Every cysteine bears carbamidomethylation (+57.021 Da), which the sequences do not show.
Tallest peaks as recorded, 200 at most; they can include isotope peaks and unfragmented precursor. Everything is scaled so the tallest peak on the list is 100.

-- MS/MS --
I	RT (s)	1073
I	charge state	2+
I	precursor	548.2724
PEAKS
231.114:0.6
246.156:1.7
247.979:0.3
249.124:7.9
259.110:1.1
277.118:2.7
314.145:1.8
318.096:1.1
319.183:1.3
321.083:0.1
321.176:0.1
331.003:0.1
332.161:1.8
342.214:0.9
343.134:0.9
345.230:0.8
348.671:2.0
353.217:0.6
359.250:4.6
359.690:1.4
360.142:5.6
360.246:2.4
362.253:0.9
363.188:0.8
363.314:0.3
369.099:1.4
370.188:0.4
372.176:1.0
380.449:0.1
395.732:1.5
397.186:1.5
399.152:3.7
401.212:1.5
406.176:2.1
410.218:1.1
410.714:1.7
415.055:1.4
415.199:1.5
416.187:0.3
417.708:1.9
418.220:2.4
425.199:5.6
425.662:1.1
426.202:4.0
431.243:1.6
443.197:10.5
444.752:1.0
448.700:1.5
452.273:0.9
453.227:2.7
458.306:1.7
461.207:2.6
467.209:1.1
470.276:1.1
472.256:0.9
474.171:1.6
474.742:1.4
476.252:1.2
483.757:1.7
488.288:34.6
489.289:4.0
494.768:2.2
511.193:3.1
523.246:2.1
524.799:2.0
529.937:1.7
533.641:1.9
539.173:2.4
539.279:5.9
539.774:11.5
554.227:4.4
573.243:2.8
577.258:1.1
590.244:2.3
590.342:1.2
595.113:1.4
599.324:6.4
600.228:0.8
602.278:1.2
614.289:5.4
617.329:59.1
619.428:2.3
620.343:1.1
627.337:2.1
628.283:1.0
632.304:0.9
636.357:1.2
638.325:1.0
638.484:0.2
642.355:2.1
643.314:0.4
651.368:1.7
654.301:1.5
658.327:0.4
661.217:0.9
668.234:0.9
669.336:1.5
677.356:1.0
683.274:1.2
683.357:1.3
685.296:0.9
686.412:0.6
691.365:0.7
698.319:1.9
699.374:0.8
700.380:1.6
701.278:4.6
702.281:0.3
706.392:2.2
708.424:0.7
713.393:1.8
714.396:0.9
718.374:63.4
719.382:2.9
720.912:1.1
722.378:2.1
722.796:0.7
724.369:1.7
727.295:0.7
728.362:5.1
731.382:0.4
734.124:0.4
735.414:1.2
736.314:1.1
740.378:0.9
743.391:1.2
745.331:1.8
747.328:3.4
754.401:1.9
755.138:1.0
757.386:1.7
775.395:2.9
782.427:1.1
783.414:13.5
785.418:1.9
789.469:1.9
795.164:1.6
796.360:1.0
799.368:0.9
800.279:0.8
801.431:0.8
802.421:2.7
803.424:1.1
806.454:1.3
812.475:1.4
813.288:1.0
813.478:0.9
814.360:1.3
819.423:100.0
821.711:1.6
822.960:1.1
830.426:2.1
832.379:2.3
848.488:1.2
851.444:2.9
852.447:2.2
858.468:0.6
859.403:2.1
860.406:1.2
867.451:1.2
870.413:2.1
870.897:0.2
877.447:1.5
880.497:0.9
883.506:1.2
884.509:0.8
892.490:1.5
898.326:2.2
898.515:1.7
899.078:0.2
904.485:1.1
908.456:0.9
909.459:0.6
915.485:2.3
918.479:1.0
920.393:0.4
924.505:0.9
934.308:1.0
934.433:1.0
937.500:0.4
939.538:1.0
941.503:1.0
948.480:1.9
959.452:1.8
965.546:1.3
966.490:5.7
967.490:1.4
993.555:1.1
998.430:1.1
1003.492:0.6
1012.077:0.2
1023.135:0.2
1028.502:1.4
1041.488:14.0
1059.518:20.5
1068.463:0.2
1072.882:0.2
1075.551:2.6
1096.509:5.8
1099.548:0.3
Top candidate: EFTTEELAR
Est. probability: 0.99
Formula: C47H74N12O18; Mass error: +5.3 ppm; Share of listed intensity explained: 48%; Bond coverage: 6 of 8; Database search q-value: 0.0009; Observed mass: 1094.530 Da; Stretches of unproven order: E6-L7, A8-R9
Peak annotations: 246.16 (y2+), 488.29 (y4+), 617.33 (y5+), 718.37 (y6+), 359.69 (y6++), 819.42 (y7+), 410.22 (y7++), 966.49 (y8+), 277.12 (b2+), 342.21 (y3-NH3+), 470.28 (y4-H2O+), 401.21 (y7-H2O++), 948.48 (y8-H2O+), 474.74 (y8-H2O++), 259.11 (b2-H2O+), 461.21 (b4-H2O+), 590.24 (b5-H2O+), 832.38 (b7-H2O+), 249.12 (a2+), 360.14 (int TEE), 372.18 (int EEL), 489.29 (y4+ isotope), 719.38 (y6+ isotope), 967.49 (y8+ isotope)

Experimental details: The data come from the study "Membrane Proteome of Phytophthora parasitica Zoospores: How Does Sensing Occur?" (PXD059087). Species of origin: Phytophthora nicotianae. Recorded for this sample: material: zoospore flagella membrane fraction; time: zoospore stage; medium: V8 liquid medium, then 2% water agar for 7 days, zoospores released in water; extract: membrane-enriched (Mem-PER), SDS-PAGE gel band in-gel tryptic digest. Digestion of the proteins employed trypsin. The experiment used timsTOF Pro as its mass spectrometer.